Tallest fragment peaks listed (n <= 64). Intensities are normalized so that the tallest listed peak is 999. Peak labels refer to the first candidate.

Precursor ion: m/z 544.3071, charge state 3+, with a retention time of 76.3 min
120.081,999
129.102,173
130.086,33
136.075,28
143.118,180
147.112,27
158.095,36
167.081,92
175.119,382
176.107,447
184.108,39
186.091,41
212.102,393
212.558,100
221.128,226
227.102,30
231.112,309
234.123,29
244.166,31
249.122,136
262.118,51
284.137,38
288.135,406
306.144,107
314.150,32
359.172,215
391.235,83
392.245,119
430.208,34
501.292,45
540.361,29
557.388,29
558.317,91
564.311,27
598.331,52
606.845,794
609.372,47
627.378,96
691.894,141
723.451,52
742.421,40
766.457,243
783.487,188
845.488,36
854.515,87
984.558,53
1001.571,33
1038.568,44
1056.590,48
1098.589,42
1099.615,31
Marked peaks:
m/z 120.08: imm F
m/z 158.10: y1-NH3
m/z 175.12: y1
m/z 184.11: internal PN-CO
m/z 212.10: internal PN
m/z 221.13: a2
m/z 227.10: internal PE
m/z 231.11: b2-H2O
m/z 234.12: internal NF-CO
m/z 249.12: b2
m/z 262.12: internal NF
m/z 288.14: b3-H2O
m/z 306.14: b3
m/z 359.17: internal PNF
m/z 392.25: y6++
m/z 430.21: internal PNFA
m/z 501.29: y8++
m/z 540.36: y4-NH3
m/z 557.39: y4
m/z 558.32: y9++
m/z 598.33: y10-NH3++
m/z 606.85: y10++
m/z 609.37: internal PELLR
m/z 691.89: y12++
m/z 742.42: y13++
m/z 766.46: y6-NH3
m/z 783.49: y6
m/z 854.52: y7
m/z 984.56: y8-NH3
m/z 1098.59: y9-NH3
Peptide call: FTGIPNFAPELLRR [near certain]
Elemental formula: C76H119N21O19 | Precursor mass error: +0.2 ppm | Explained intensity: 76% | Bonds covered: 10 of 13 | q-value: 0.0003 | Observed mass: 1629.899 Da | Order taken from the database: P9-E10, L11-R13

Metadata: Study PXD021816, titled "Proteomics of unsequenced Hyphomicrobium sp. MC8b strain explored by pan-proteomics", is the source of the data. This one is from Hyphomicrobium sp. MC8b. Conditions of this sample: strain: MC8b; material: cells; medium: mineral minimal medium; time: exponential phase; genome: PRJEB40967. The proteins underwent trypsin digestion. The experiment used Q Exactive HF as its mass spectrometer.